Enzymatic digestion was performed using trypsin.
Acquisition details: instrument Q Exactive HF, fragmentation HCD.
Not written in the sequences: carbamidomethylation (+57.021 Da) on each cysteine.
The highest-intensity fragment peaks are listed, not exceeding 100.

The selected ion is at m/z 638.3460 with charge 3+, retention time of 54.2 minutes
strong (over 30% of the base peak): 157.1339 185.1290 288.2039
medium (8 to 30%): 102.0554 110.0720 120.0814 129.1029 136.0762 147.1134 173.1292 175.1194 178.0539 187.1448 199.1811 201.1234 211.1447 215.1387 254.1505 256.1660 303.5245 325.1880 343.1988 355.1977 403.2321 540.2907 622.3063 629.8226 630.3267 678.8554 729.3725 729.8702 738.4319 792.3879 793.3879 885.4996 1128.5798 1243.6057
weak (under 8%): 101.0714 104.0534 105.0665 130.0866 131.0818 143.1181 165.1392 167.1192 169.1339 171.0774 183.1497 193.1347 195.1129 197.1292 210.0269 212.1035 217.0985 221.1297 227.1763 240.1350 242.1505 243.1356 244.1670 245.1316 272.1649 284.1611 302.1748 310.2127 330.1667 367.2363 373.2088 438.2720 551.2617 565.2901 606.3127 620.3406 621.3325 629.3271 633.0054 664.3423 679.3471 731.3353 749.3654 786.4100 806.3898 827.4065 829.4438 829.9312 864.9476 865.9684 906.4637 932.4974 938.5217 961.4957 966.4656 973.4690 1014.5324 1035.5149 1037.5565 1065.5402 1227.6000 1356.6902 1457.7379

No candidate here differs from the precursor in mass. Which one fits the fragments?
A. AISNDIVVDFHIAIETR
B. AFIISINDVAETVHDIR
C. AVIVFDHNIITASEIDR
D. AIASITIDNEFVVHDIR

AIASITIDNEFVVHDIR, candidate D.

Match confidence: 0.99
Peak identities:
175.1194  y1
288.2039  y2
403.2321  y3
540.2907  y4
738.4319  y6
885.4996  y7
1014.5324  y8
1128.5798  y9
1243.6057  y10
622.3063  y10(2+)
1356.6902  y11
678.8554  y11(2+)
1457.7379  y12
729.3725  y12(2+)
829.4438  y14(2+)
864.9476  y15(2+)
185.1290  b2
256.1660  b3
343.1988  b4
167.1192  b2-18
325.1880  b4-18
438.2720  b5-18
157.1339  a2
173.1292  int. SI-28
187.1448  int. IT-28
197.1292  int. IT-18
201.1234  int. SI
215.1387  int. IT
330.1667  int. TID
373.2088  int. ASIT
102.0554  immonium E
110.0720  immonium H
120.0814  immonium F
729.8702  y12(2+) iso1